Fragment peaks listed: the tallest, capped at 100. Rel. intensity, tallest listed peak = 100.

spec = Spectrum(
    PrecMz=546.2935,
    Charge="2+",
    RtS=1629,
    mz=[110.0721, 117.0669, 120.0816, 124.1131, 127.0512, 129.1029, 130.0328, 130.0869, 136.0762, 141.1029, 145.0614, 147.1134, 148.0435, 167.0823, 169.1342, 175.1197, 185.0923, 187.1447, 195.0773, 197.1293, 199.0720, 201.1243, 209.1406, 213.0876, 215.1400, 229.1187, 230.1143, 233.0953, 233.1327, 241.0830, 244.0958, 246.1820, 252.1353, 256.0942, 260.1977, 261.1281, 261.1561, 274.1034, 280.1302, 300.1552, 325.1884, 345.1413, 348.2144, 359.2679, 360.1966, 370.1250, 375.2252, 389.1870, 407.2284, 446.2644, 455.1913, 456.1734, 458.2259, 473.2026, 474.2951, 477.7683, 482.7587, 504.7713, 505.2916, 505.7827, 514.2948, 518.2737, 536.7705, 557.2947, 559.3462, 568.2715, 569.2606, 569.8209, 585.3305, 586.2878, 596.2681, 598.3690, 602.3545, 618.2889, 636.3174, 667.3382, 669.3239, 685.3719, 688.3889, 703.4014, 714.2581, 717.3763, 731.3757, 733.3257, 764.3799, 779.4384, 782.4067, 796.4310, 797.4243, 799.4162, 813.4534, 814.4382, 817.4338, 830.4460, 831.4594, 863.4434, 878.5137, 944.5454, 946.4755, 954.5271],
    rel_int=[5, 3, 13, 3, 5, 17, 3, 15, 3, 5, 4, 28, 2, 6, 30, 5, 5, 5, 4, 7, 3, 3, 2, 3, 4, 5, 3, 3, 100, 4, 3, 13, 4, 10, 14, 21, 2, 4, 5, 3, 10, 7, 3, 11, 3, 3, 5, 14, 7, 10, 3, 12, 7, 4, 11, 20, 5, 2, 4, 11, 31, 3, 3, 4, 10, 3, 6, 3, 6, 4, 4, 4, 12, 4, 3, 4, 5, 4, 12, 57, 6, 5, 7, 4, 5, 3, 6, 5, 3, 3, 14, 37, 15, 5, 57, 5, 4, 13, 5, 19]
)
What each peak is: y1-H2O at 129.1029, y1-NH3 at 130.0869, y1 at 147.1134, b2-CH4SO at 197.1293, int DL-CO at 201.1243, int DL at 229.1187, int QT at 230.1143, a2 at 233.1327, int QD at 244.0958, y2 at 246.1820, b2 at 261.1281, b3-CH4SO at 325.1884, int TQD at 345.1413, y3 at 359.2679, b3 at 389.1870, y7-H2O 2+ at 407.2284, int TQDL at 458.2259, int QTQD at 473.2026, y4 at 474.2951, precursor-CH4SO 2+ at 514.2948, y5-NH3 at 585.3305, y5 at 602.3545, b5 at 618.2889, b6-CH4SO at 669.3239, y6 at 703.4014, b6 at 733.3257, b7-CH4SO at 782.4067, y7-H2O at 813.4534, y7-NH3 at 814.4382, y7 at 831.4594, y8 at 944.5454
Assignment: M[Oxidation]LQTQDLVK
Reliability: 99%
Modified residues: oxidation on M1
Molecular formula: C46H82N12O16S
Intensity explained: 57%
Cleavages seen: 8 of 8
Protein match: Delta(3,5)-Delta(2,4)-dienoyl-CoA isomerase, mitochondrial (ECH1, Q13011)
Position in protein: 301-309
Taxon: Homo sapiens
Precursor neutral mass: 1090.572 Da
Residues the ladder does not order: none

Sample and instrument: Sample organism: Homo sapiens. Fragmentation was done with HCD.